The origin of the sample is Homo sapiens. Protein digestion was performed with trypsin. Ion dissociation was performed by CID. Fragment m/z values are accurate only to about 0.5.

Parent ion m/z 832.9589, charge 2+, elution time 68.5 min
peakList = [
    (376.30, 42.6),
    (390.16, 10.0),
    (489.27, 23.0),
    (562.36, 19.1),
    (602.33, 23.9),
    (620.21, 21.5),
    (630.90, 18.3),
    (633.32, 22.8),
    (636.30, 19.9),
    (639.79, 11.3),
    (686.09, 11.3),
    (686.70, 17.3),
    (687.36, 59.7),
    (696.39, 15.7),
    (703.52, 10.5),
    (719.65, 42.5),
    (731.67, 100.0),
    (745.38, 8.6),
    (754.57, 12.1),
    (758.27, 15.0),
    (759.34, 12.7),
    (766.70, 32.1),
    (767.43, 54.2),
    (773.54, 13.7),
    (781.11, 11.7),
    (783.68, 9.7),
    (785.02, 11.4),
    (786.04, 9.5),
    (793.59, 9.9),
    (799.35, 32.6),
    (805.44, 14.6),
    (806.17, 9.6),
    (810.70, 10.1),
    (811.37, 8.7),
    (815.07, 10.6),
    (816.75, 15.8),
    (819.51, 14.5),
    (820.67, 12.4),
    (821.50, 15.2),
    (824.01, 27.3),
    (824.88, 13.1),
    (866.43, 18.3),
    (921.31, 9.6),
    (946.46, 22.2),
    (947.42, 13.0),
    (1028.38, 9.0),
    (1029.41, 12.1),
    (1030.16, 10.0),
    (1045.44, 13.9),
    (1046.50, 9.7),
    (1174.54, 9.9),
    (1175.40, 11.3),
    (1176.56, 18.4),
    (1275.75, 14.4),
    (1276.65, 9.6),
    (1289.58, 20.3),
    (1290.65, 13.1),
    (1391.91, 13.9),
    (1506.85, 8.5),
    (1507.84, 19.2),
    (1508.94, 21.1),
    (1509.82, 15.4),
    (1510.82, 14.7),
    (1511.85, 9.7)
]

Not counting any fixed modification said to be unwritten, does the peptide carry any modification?
Yes, record a TMT 6/10/11-plex tag on the N-terminus, carbamidomethylation on C1 and a TMT 6/10/11-plex tag on K9.

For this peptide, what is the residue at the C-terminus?
Lysine, written K.

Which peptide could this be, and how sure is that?
(+229.16)-C(+57.02)TEVFYFLK(+229.16)
Certainty: 0.99
Competing matches: none close

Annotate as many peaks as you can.
376.30 is y1; 799.35 is y4; 824.01 is precursor-18^2; 602.33 is b3-18; 489.27 is y2; 946.46 is y5; 620.21 is b3; 1289.58 is b8; 636.30 is y3; 1176.56 is b7; 866.43 is b5; 1275.75 is y8; 1045.44 is y6; 1290.65 is b8 isotope; 947.42 is y5 isotope; 1029.41 is b6; 390.16 is b1; 1174.54 is y7; 1046.50 is y6 isotope; 1276.65 is y8 isotope

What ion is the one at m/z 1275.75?
m/z 1275.75 is identified as y8, representing the last 8 residues (TEVFYFLK), charge 1+.

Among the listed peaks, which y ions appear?
y1, y2, y3, y4, y5, y6, y7 and y8.

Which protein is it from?
Zinc finger FYVE domain-containing protein 16 (ZFYVE16, Q7Z3T8), residues 1429 to 1437.